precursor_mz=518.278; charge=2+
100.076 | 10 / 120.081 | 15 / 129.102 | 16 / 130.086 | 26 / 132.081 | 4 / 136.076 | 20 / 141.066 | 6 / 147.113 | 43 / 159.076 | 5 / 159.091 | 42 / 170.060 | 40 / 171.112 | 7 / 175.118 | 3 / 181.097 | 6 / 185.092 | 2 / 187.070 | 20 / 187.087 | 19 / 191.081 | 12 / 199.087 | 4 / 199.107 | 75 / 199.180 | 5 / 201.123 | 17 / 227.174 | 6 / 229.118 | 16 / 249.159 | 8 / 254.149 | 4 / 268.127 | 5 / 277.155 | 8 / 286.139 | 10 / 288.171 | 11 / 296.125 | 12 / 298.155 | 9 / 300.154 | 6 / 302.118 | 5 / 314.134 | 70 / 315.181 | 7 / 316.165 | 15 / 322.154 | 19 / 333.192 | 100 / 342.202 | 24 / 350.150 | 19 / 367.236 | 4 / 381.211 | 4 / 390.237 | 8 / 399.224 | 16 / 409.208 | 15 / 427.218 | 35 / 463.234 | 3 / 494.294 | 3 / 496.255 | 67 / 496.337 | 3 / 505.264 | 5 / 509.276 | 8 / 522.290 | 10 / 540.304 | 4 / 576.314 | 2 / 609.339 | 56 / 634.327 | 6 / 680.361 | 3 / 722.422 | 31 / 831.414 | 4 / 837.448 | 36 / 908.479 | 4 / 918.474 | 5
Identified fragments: 100.076: a1; 129.102: y1-H2O; 130.086: y1-NH3; 136.076: imm. Y; 147.113: y1; 159.076: int(AD-CO); 159.091: imm. W; 171.112: a2; 181.097: b2-H2O; 187.070: int(AD); 199.107: b2; 199.180: int(LL-CO); 201.123: int(DL-CO); 227.174: int(LL); 229.118: int(DL); 249.159: int(LY-CO); 277.155: int(LY); 286.139: a3; 296.125: b3-H2O; 300.154: int(ADL); 314.134: b3; 315.181: y2-H2O; 316.165: y2-NH3; 322.154: int(YW-CO); 333.192: y2; 342.202: int(DLL); 350.150: int(YW); 390.237: int(LLY); 399.224: a4; 409.208: b4-H2O; 427.218: b4; 463.234: int(LYW); 496.255: y3; 505.264: int(DLLY); 509.276: prec-H2O++; 522.290: b5-H2O; 540.304: b5; 576.314: int(LLYW); 609.339: y4; 722.422: y5; 837.448: y6; 908.479: y7
Candidate peptides:
* (+27.99)-VADLLYWK (moderate, 80%)

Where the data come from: Origin (species): Mus musculus. Sample details: genotype: wild type; material: skeletal muscle; extract: integral membrane fraction (carbonate-extracted); time: adult. Protease used: trypsin.